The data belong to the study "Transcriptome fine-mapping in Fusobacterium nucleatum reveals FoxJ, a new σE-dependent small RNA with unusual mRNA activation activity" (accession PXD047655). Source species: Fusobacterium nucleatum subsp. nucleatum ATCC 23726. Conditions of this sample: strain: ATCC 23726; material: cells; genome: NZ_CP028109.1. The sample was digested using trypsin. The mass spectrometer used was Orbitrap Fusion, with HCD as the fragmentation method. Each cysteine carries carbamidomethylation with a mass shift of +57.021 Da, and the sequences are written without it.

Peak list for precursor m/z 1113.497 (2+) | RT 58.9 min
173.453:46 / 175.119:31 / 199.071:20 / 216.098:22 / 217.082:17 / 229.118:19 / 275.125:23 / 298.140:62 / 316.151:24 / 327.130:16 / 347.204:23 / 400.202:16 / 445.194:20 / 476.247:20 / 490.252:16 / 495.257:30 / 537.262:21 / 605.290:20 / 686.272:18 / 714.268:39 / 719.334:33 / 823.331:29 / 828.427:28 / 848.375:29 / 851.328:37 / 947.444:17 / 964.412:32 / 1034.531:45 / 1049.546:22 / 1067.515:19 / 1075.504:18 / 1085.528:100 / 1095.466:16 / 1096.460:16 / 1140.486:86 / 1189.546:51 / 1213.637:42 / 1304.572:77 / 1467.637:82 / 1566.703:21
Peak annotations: 175.119 y1 | 347.204 y3 | 476.247 y4 | 605.290 y5 | 719.334 y6 | 848.375 y7 | 947.444 y8 | 1075.504 y9 | 1189.546 y10 | 1304.572 y11 | 1467.637 y12 | 1566.703 y13 | 217.082 b2 | 316.151 b3 | 445.194 b4 | 199.071 b2-H2O | 298.140 b3-H2O | 216.098 internal-SQ | 229.118 internal-VE
Sequence: DTVESQVYN[Deamidated]NQVENEEATR
Confidence: almost certain, 98%
Chemical formula: C90H140N26O40; Theoretical neutral mass: 2224.9720 Da; Intensity explained: 46%; Cleavages seen: 15 of 18; Taxon: Fusobacterium nucleatum; Neutral mass: 2224.979 Da